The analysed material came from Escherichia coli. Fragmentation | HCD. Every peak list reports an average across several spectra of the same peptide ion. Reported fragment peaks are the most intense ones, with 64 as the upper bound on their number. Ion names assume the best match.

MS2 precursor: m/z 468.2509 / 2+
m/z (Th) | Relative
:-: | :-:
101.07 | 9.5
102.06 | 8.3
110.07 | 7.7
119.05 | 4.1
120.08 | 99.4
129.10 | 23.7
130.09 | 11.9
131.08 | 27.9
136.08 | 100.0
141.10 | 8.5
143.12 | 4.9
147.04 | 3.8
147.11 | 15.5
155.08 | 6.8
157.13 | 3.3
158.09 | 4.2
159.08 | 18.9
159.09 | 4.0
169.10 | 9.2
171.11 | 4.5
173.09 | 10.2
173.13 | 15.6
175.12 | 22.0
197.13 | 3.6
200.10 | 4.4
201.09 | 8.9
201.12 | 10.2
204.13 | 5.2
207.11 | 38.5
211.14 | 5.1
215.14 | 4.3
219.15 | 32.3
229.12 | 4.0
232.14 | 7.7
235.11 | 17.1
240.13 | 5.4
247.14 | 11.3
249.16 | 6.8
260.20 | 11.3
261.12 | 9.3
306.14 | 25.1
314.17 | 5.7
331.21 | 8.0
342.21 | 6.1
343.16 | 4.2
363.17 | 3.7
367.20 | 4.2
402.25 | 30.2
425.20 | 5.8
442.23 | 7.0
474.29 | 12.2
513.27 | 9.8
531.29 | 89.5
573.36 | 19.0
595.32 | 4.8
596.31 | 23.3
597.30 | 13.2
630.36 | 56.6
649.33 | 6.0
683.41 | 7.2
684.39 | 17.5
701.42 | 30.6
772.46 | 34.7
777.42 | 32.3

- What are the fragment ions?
  175.12 = y1, 232.14 = y2, 331.21 = y3, 402.25 = y4, 531.29 = y5, 630.36 = y6, 777.42 = y7, 159.08 = b2, 306.14 = b3, 158.09 = y1-NH3, 513.27 = y5-H2O, 131.08 = a2, 143.12 = AV-CO internal, 171.11 = AV internal, 173.09 = EA-CO internal, 201.09 = EA internal, 201.12 = VE-CO internal, 219.15 = FV-CO internal, 229.12 = VE internal, 247.14 = FV internal, 102.06 = immonium E, 120.08 = immonium F

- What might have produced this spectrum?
  SAFVEAVGR
Confidence: 99%
Could also be: none

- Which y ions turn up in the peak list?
  y1, y2, y3, y4, y5, y6 and y7.